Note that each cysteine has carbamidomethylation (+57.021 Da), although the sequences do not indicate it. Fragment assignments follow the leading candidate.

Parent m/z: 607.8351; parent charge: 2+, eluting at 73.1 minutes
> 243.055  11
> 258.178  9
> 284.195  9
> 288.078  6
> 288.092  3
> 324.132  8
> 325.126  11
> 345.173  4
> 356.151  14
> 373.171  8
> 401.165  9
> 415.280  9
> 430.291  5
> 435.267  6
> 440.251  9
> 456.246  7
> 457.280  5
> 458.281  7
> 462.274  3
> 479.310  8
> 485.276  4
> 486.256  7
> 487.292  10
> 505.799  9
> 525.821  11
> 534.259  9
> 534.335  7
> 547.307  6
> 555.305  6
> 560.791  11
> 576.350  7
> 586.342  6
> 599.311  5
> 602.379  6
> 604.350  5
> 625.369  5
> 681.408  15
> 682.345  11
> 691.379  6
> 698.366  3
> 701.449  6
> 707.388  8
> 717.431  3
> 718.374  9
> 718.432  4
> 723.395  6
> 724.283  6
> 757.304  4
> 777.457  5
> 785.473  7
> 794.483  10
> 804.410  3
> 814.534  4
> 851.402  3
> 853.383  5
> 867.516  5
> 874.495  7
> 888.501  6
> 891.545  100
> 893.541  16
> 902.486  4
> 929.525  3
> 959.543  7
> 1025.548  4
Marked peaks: y3 (435.267), y4 (534.335), y5 (681.408), y6 (794.483), y7 (891.545), b3 (324.132), b5 (534.259), y6-NH3 (777.457), y7-NH3 (874.495), prec-NH3 2+ (599.311), int. PLFV (457.280), int. PLFVFL (717.431)
Peptide matches:
1. DAHPLFVFLR, 99%
PTMs: none
Calculated monoisotopic mass: 1213.6608 Da
Mass error: -4.2 ppm
Intensity explained: 34%
Measured neutral mass: 1213.656 Da
Order taken from the database: D1-H3, F8-R10

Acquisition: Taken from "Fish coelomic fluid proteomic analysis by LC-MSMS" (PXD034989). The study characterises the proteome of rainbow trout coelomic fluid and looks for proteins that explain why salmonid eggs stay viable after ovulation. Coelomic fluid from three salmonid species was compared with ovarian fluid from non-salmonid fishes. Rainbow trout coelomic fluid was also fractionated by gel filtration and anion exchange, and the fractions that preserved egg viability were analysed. Digestion was done with trypsin. Instrument of acquisition: timsTOF Pro.